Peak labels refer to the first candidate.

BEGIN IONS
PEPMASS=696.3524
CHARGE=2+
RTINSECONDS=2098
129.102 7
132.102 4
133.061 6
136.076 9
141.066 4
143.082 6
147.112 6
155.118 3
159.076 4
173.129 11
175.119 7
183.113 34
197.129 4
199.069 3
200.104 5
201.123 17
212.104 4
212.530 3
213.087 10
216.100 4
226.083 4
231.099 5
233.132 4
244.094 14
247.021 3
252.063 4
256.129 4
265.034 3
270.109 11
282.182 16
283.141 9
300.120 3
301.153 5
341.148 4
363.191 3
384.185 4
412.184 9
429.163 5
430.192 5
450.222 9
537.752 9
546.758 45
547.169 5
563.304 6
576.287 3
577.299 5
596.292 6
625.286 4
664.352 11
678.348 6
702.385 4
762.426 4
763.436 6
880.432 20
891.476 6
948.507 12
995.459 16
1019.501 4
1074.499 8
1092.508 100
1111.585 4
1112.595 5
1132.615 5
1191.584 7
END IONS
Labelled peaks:
147.11: y1 +K
363.19: y3 +SE
450.22: y4 +S
563.30: y5 +L
664.35: y6 +T
880.43: y8 +SE
995.46: y9 +D
1092.51: y10 +P
546.76: y10²⁺
1191.58: y11 +V
596.29: y11²⁺
201.12: b2 +VT
129.10: y1-H2O
1074.50: y10-H2O
537.75: y10-H2O²⁺
183.11: b2-H2O
282.18: b3-H2O
173.13: a2
197.13: VP internal
213.09: PD internal
231.10: ET internal
300.12: PDS internal
429.16: PDSE internal
Proposed sequence: VTVPDSETLSSEK
Assignment confidence: very strong, 99%
Runners-up: n/a
Modifications: none | Monoisotopic mass: 1390.6828 Da | Bonds covered: 9 of 12 | Measured neutral mass: 1390.690 Da | Order not shown by the fragments: V1-T2, S6-E7, S11-E12

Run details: Peptides were generated by digestion with trypsin. Analysis was carried out on Orbitrap Fusion Lumos.